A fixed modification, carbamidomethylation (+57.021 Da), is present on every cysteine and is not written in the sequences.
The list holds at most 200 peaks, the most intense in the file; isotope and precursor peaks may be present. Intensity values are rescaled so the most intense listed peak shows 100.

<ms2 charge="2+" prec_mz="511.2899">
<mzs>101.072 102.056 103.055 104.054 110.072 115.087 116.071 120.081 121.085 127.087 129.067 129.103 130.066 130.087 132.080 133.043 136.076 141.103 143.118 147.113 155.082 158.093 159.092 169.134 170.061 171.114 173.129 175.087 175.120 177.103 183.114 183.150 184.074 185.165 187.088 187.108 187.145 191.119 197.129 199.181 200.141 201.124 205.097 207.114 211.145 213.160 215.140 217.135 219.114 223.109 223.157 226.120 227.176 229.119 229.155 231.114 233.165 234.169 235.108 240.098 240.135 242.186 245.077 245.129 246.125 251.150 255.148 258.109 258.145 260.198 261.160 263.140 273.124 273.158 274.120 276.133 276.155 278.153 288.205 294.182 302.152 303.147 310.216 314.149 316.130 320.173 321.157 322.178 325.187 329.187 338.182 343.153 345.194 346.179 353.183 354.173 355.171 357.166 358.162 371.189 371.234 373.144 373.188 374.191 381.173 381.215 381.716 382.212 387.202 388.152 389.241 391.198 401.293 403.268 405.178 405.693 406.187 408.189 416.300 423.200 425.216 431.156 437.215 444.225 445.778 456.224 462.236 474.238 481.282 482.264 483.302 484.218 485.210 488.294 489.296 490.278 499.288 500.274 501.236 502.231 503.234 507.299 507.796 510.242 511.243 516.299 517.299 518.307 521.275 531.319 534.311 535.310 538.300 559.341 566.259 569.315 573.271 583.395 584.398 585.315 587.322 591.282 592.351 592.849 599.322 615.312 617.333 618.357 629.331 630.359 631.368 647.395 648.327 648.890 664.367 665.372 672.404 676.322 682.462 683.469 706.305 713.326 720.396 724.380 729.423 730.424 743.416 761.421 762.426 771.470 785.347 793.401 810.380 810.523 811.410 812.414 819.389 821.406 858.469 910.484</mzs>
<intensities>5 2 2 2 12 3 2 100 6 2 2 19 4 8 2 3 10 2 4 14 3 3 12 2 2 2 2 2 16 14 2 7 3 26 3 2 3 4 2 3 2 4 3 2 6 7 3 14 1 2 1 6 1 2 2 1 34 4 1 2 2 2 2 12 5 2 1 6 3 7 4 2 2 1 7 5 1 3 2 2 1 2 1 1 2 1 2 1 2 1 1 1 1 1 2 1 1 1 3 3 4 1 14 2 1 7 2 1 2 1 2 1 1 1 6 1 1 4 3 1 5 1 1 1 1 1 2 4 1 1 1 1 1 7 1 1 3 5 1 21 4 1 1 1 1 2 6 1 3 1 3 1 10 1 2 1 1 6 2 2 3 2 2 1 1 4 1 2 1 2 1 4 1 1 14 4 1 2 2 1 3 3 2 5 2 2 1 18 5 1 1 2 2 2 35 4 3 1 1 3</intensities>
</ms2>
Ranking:
1) FLPFQEIK	99%
Mods: none
Calculated mass: 1020.5644 Da
Explained intensity: 40%
Bond coverage: 6 of 7
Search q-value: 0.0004
Protein: DNA replication licensing factor MCM7 (MCM7, Q7SD07)
Position in protein: 292-299
Species: Neurospora crassa
Stretches of unproven order: F1-L2
Annotation: 120.081 F immonium; 233.165 a2; 502.231 int(PFQE); 129.103 y1-H2O; 761.421 y6; 373.188 int(PFQ); 147.113 y1; 664.367 y5; 130.087 y1-NH3; 260.198 y2; 381.215 y6++; 517.299 y4; 405.178 int(FQE); 121.085 F immonium isotope; 101.072 Q immonium; 500.274 y4-NH3; 762.426 y6 isotope; 503.234 int(PFQE) isotope; 234.169 a2 isotope; 665.372 y5 isotope; 261.160 b2; 371.234 y3-H2O; 615.312 int(PFQEI); 499.288 y4-H2O; 389.241 y3; 381.716 y6++ isotope; 102.056 E immonium; 374.191 int(PFQ) isotope; 242.186 y2-H2O; 518.307 y4 isotope; 743.416 y6-H2O

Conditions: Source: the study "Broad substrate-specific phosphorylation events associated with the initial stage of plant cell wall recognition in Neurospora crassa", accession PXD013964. The sample was sourced from Neurospora crassa. The study asks how Neurospora crassa changes protein phosphorylation in the first minutes after sensing plant cell wall-related sugars. Sucrose-grown wild-type mycelium was starved briefly, then shifted for 2 min to D-galacturonic acid plus L-rhamnose, D-glucose, D-xylose, cellobiose or glucomannodextrins, or kept for 1 h without carbon, with 4 biological replicates. Global proteome and IMAC-enriched phosphoproteome were measured label-free. Proteins were proteolysed with trypsin. For these measurements the instrument was Q Exactive.